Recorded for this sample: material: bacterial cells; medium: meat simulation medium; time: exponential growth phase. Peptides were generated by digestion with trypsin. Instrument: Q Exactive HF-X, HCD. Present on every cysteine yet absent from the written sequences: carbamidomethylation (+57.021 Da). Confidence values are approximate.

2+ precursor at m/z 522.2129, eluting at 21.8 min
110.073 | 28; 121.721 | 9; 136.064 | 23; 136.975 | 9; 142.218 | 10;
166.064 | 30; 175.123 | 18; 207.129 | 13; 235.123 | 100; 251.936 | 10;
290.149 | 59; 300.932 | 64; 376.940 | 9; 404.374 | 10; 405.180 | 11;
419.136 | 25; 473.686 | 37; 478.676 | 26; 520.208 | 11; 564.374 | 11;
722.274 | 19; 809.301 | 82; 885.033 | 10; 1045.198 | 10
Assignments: 235.12 is b(2); 809.30 is y(7); 290.15 is y(2); 473.69 is y(8)++; 110.07 is imm(H); 722.27 is y(6); 175.12 is y(1); 207.13 is a(2); 520.21 is y(4); 405.18 is y(3)
Best match: PHSSDDDDR
How sure: very high
Mods: none
Calculated mass: 1042.3952 Da
Mass error: +15.4 ppm
Share of listed intensity explained: 60%
Backbone bonds with an ion: 7 of 8
Measured neutral mass: 1042.411 Da
Termini: one end was not made by the enzyme
Order not fixed by the main ion series: S4-D5